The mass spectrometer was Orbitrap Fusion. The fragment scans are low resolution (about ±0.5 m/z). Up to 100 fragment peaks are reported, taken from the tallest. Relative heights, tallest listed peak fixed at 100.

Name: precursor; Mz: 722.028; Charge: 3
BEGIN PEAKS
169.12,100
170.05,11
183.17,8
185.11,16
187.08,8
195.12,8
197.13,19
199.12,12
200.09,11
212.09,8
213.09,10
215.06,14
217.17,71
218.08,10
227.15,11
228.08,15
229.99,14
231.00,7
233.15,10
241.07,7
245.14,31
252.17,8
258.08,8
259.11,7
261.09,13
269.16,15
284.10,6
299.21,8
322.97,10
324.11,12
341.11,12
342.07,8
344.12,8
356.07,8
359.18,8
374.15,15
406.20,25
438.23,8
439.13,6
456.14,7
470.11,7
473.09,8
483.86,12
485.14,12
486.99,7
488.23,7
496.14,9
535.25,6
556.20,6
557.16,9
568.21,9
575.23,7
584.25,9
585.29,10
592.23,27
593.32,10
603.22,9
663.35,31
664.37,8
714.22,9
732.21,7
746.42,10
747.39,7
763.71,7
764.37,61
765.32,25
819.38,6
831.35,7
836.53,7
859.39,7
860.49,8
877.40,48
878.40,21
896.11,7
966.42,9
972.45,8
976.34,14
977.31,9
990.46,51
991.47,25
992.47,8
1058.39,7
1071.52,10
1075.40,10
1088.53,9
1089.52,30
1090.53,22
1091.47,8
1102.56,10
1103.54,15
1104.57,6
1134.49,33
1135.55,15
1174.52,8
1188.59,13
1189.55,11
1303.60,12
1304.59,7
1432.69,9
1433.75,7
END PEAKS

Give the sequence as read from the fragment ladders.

The precursor has m/z 722.028 and charge 3+, which gives a neutral mass of 2163.062 Da.

In the y series, reading runs from the C-terminus and begins at water plus a proton (19.018):
y2 269.16: +250.14 = tentatively H + L/I, or S + Y, order unknown
y3 406.20: +137.04 = H
y4 535.25: +129.05 = E
y5 592.23: +56.98 = G
y6 663.35: +71.12 = A
y7 764.37: +101.02 = T
y8 877.40: +113.03 = L/I
y9 990.46: +113.06 = L/I
y10 1089.52: +99.06 = V
y11 1188.59: +99.07 = V
y12 1303.60: +115.01 = D
y13 1432.69: +129.09 = E
Between the last y ion and the whole peptide (MH+): 731.38 = a gap, not read here

b ladder, starting at 1.007 for a proton, read from the N-terminus:
b2 245.14: +244.13 = tentatively D + E, or F + P, or L/I + M, or M(+15.99) + P, order unknown
b3 374.15: +129.01 = E
b5 603.22: +229.07 = tentatively D + N, or K/Q + T, order unknown
b6 732.21: +128.99 = E
b8 976.34: +244.13 = tentatively D + E, or F + P, or L/I + M, or M(+15.99) + P, order unknown
b9 1075.40: +99.06 = V
b10 1174.52: +99.12 = V

These steps get as far as [gap 244.13]E[gap 229.07]EEDVVLLTAGEH[gap 250.14], leaving the gaps open. L stands for leucine or isoleucine, which have the same mass.

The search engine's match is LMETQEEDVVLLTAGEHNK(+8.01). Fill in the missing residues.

244.13 Da is LM, whose residues add up to 244.125.
229.07 Da is TQ, whose residues add up to 229.106.
250.14 Da is NK(+8.01), whose residues add up to 250.152.
Its calculated mass is 2163.061 Da, and the precursor gives 2163.062.

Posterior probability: 99%
Fragment assignments: [(217.17, "a2"), (227.15, "b2-H2O"), (245.14, "b2"), (252.17, "y2-NH3"), (269.16, "y2"), (356.07, "b3-H2O"), (374.15, "b3"), (406.20, "y3"), (496.14, "y9++"), (535.25, "y4"), (585.29, "b5-H2O"), (592.23, "y5"), (593.32, "y5 M+1"), (603.22, "b5"), (663.35, "y6"), (664.37, "y6 M+1"), (714.22, "b6-H2O"), (732.21, "b6"), (764.37, "y7"), (765.32, "y7 M+1"), (836.53, "y15-H2O++"), (859.39, "y8-H2O"), (860.49, "y8-NH3"), (877.40, "y8"), (878.40, "y8 M+1"), (896.11, "y16++"), (976.34, "b8"), (977.31, "b8 M+1"), (990.46, "y9"), (991.47, "y9 M+1"), (1058.39, "b9-NH3"), (1075.40, "b9"), (1089.52, "y10"), (1090.53, "y10 M+1"), (1174.52, "b10"), (1188.59, "y11"), (1189.55, "y11 M+1"), (1303.60, "y12"), (1304.59, "y12 M+1"), (1432.69, "y13"), (1433.75, "y13 M+1")]